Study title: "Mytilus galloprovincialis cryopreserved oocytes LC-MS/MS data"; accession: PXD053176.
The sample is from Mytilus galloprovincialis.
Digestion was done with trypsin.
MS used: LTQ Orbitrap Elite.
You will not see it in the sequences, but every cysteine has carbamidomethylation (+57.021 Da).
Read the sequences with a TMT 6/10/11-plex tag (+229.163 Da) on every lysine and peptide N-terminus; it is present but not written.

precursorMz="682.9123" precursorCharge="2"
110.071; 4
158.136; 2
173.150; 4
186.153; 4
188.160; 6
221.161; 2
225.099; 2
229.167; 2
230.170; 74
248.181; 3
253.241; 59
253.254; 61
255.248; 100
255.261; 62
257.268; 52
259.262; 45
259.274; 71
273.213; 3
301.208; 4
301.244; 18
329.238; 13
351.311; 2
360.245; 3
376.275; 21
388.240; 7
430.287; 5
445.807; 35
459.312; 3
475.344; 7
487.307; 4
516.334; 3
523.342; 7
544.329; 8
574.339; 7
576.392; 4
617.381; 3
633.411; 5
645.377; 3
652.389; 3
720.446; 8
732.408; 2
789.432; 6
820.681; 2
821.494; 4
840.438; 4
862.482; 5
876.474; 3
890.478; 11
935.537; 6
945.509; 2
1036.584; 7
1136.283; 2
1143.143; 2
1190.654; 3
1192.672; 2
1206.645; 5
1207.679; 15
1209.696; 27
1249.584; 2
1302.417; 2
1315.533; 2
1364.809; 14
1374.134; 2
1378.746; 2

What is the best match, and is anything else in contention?
- VTNTSGTVK: 0.99

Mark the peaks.
y(1) +K 376.275, y(2) +V 475.344, y(3) +T 576.392, y(4) +G 633.411, y(5) +S 720.446, y(6) +T 821.494, y(7) +N 935.537, y(8) +T 1036.584, b(1) +V 329.238, b(2) +T 430.287, b(3) +N 544.329, b(4) +T 645.377, b(5) +S 732.408, b(6) +G 789.432, b(7) +T 890.478, a(1) 301.244, a(3) 516.334, a(4) 617.381, a(7) 862.482, parent 1364.809, intact tag 230.170